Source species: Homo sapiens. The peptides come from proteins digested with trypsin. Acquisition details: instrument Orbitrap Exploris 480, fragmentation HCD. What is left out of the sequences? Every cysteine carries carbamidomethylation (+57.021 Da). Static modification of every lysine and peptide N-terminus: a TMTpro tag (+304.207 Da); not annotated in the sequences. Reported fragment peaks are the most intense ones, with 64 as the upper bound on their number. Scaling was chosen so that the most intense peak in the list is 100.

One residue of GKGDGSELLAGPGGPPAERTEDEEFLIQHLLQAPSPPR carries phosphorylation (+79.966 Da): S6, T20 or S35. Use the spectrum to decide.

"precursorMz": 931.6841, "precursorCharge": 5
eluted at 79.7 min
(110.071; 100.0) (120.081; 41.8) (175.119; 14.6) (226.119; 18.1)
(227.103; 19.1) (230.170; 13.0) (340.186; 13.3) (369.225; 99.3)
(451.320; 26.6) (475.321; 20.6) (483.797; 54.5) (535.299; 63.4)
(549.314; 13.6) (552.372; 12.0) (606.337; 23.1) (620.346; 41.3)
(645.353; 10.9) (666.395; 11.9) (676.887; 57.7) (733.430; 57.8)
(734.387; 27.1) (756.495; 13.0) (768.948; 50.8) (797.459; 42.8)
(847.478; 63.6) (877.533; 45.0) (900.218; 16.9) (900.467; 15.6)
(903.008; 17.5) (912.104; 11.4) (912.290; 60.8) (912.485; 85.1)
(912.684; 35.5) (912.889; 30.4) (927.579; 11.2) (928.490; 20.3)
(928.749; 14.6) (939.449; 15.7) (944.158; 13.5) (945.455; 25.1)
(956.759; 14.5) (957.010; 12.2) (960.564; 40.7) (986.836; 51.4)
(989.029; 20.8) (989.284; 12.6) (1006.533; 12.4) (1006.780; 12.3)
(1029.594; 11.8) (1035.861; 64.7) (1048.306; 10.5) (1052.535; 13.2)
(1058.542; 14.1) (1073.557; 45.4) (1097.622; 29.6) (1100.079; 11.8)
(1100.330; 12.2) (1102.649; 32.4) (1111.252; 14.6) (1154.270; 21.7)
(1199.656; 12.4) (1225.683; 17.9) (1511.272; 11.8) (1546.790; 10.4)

There is a fit between b24+++ at 986.836, b25+++ at 1035.861 and b26+++ at 1073.557 and S35, and none between b24+++ at 986.836, b25+++ at 1035.861 and b26+++ at 1073.557 and T20. b8++ at 676.887, b9++ at 733.430 and b25+++ at 1035.861: consistent with S35, not with S6. S35 bears the modification, and the peptide is GKGDGSELLAGPGGPPAERTEDEEFLIQHLLQAPS[Phospho]PPR.

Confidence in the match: secure
Fragment annotation: 175.12 -> y1, 369.23 -> y3, 945.46 -> y8, 1058.54 -> y9, 483.80 -> b4++, 620.35 -> b7++, 676.89 -> b8++, 733.43 -> b9++, 768.95 -> b10++, 797.46 -> b11++, 903.01 -> b14++, 986.84 -> b24+++, 1035.86 -> b25+++, 1073.56 -> b26+++, 1111.25 -> b27+++, 535.30 -> y5-H3PO4, 606.34 -> y6-H3PO4, 847.48 -> y8-H3PO4, 960.56 -> y9-H3PO4, 1097.62 -> y10-H3PO4, 549.31 -> y10-H3PO4++, 1225.68 -> y11-H3PO4, 226.12 -> internal-AGP, 110.07 -> immonium H, 120.08 -> immonium F